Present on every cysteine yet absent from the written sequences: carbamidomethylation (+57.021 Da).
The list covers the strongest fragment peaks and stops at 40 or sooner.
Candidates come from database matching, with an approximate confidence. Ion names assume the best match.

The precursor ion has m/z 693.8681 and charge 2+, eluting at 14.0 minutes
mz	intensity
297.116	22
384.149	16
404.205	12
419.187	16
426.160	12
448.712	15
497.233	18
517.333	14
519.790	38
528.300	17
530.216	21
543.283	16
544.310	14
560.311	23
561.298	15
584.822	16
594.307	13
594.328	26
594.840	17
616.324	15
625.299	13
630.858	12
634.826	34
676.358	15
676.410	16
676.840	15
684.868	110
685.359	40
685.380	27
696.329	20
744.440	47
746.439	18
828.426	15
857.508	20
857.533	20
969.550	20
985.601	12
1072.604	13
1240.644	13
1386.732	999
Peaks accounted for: b3-18 = 297.116, b4-18 = 384.149, y9-17^2 = 528.300, b5 = 530.216, y4-17 = 543.283, y4 = 560.311, y10-18^2 = 584.822, b6-18 = 625.299, p-18^2 = 684.868, p-17^2 = 685.359, b7-18 = 696.329, y6 = 744.440, y7 = 857.533, y9 = 1072.604, b11 = 1240.644, p = 1386.732
Potential peptides:
#1 EANSQLAIRQEK (90%)
Modifications: none
Formula: C57H99N19O21
Theoretical neutral mass: 1385.7263 Da
Mass error: -3.3 ppm
Intensity explained: 77%
Bonds covered: 5 of 11
Stretches of unproven order: E1-N3, S4-Q5, A7-I8, R9-E11

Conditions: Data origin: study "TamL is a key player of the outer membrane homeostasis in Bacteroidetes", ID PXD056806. Sampled organism(s): Flavobacterium johnsoniae. The study asks what the TamA-like lipoprotein TamL does in the Bacteroidota Flavobacterium johnsoniae, using an IPTG-controlled TamL depletion strain. Cells were grown with IPTG (TamL expressed) or without it (TamL depleted), and outer membrane fractions and outer membrane vesicles were compared by label-free proteomics, with lipidomics and pull-downs as further analyses. Sample conditions: medium: CYE medium. Digestion: trypsin. For these measurements the instrument was timsTOF Pro.